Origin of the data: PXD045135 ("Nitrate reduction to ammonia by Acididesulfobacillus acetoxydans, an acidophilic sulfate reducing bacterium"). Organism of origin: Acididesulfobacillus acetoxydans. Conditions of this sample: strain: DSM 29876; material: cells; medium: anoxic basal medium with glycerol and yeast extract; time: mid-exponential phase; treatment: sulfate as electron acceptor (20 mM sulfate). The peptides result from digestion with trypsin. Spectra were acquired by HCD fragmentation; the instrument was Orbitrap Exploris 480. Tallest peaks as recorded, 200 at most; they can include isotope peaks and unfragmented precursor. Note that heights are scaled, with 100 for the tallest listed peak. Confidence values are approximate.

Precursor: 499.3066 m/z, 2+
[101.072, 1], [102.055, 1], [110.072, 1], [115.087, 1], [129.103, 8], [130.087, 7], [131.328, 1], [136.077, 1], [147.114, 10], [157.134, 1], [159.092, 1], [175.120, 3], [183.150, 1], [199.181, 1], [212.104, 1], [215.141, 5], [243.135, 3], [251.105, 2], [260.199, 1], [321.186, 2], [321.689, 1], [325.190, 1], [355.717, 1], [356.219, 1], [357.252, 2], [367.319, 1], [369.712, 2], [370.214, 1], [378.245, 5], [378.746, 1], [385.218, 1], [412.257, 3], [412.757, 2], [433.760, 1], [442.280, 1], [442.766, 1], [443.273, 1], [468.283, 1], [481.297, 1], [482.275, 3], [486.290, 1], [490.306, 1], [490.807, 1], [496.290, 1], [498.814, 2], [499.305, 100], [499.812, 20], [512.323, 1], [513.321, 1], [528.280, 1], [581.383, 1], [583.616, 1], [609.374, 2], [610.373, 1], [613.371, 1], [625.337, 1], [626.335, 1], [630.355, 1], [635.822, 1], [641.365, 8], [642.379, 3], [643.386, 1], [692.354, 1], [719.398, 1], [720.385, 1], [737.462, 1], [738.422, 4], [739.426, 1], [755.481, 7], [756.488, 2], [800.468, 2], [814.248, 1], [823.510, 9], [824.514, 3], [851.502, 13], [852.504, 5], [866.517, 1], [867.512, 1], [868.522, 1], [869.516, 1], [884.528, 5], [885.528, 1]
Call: LELREPIK, 99%
Modifications: none
Formula: C45H80N12O13
Intensity explained: 77%
Cleavages seen: 6 of 7
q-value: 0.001
Protein: Large ribosomal subunit protein bL9 (rplI, A0A8S0Y1P9)
Organism: Acididesulfobacillus acetoxydans
Peak annotations: y1 147.114; y2 260.199; y3 357.252; y4 486.290; y6 755.481; y6²⁺ 378.245; y7 884.528; y7²⁺ 442.766; b2 243.135; b4 512.323; b5 641.365; b5²⁺ 321.186; b6 738.422; b6²⁺ 369.712; b7 851.502; y1-H2O 129.103; y1-NH3 130.087; y4-H2O 468.283; y7-H2O 866.517; y7-H2O²⁺ 433.760; a2 215.141; a5 613.371; a7 823.510; p-H2O²⁺ 490.306; p²⁺ 499.305; LREP internal 496.290; imm E 102.055; b5²⁺+i 321.689; y6²⁺+i 378.746; p-H2O²⁺+i 490.807; b4+i 513.321; b6+i 739.426; y6+i 756.488; a7+i 824.514; b7+i 852.504; y7+i 885.528
Further peaks fit a co-eluting peptide: AQGIGTPSLR/2 at m/z 500.28, with y1 175.120; b4 370.214; b6 528.280; b7 625.337; y8 800.468